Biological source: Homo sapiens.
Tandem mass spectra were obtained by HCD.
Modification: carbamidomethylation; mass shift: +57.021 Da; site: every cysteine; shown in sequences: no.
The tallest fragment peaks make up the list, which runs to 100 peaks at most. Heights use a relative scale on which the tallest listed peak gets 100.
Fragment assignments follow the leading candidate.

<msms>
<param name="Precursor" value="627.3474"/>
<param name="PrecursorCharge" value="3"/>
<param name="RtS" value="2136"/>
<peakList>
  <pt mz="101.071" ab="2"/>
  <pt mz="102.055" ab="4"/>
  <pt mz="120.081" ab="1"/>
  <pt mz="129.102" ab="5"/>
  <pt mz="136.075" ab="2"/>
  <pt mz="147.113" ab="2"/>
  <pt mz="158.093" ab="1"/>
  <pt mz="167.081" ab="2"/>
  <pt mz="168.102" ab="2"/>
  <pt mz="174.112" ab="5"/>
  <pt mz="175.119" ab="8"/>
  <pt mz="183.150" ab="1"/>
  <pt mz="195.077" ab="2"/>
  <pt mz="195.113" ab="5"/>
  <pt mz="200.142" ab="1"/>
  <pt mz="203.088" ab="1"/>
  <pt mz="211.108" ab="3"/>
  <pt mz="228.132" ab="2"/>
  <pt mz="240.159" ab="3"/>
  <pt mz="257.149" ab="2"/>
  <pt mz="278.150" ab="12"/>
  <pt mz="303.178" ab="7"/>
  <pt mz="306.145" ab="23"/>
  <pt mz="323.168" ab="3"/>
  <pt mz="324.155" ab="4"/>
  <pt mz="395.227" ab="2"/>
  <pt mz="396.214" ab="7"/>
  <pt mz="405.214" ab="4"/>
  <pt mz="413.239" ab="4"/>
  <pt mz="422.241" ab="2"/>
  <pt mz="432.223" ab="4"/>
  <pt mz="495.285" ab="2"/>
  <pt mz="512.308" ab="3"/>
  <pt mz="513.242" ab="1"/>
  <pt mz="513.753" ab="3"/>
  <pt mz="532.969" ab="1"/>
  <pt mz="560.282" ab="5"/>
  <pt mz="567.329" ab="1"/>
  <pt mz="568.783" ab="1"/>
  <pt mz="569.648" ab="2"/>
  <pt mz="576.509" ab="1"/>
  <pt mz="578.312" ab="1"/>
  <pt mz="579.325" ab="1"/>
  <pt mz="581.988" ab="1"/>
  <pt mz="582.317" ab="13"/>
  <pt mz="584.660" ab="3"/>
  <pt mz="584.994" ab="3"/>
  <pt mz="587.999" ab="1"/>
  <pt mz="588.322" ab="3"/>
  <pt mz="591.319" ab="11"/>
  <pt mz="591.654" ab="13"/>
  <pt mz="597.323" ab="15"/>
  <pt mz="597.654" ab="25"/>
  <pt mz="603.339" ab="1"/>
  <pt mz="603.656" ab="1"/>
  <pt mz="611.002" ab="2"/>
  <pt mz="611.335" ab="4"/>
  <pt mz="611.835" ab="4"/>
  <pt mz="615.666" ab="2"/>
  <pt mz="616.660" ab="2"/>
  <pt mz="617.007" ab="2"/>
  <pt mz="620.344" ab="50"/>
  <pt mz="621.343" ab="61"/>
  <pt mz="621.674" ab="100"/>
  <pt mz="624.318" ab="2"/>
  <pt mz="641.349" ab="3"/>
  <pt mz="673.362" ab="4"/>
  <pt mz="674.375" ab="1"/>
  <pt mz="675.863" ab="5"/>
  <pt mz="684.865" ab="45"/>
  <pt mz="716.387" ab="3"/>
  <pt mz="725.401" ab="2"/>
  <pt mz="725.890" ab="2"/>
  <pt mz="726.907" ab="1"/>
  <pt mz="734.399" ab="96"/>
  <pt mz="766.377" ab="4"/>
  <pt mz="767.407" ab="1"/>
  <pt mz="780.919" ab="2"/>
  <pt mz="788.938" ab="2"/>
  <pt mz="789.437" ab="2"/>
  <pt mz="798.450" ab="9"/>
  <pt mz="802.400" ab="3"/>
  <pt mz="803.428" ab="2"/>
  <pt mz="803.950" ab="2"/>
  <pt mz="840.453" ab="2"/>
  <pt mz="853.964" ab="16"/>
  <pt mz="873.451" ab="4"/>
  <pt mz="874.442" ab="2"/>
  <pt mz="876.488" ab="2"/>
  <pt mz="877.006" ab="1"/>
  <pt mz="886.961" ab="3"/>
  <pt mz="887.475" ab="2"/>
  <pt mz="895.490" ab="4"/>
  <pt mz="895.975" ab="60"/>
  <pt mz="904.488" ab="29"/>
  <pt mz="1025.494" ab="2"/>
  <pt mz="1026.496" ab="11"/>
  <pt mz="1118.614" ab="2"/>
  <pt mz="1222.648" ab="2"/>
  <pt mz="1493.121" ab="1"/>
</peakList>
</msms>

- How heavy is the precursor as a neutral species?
  1879.020 Da, i.e. (m/z − 1.00728) × 3.

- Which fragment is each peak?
  - 175.119: y1
- 303.178: y3
- 432.223: y4
- 560.282: y5
- 673.362: y6
- 802.400: y7
- 873.451: y8
- 620.344: y11 2+
- 684.865: y12 2+
- 734.399: y13 2+
- 798.450: y14 2+
- 789.437: b13 2+
- 158.093: y1-NH3
- 1222.648: y11-NH3
- 611.335: y11-H2O 2+
- 611.835: y11-NH3 2+
- 675.863: y12-H2O 2+
- 725.401: y13-H2O 2+
- 725.890: y13-NH3 2+
- 853.964: y15-NH3 2+
- 780.919: b13-NH3 2+
- 621.343: precursor-H2O 3+
- 621.674: precursor-NH3 3+
- 567.329: internal PLRAE
- 101.071: imm(Q)
- 102.055: imm(E)

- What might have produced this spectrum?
  RQKVEPLRAELQEGAR [very likely]

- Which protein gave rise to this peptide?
  Apolipoprotein A-I (APOA1, P02647), residues 140 to 155.

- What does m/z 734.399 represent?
  The peak at m/z 734.399 comes from y13 2+, that is, the last 13 residues (VEPLRAELQEGAR), charge 2+.